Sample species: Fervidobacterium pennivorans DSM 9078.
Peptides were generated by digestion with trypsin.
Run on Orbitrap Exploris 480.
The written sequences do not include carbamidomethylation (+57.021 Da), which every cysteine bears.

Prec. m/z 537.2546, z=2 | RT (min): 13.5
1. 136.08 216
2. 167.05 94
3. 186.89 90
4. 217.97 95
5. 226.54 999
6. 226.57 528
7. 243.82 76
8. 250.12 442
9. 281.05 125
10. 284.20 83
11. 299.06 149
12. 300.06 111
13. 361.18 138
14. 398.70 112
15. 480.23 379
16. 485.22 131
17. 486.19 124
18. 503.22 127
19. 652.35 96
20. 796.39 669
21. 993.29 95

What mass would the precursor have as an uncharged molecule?
1072.495 Da, from (m/z − 1.00728) × 2.

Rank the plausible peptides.
NYGSYKGER
Confidence: 0.98

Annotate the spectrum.
imm. Y (136.08); a2 (250.12); y3 (361.18); y7^2 (398.70); y8^2 (480.23); y5 (652.35); y7 (796.39)

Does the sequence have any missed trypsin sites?
Cleavage did not occur after K6; the total is 1.

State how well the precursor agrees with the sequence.
Theoretical m/z 537.2542; mass error +0.8 ppm.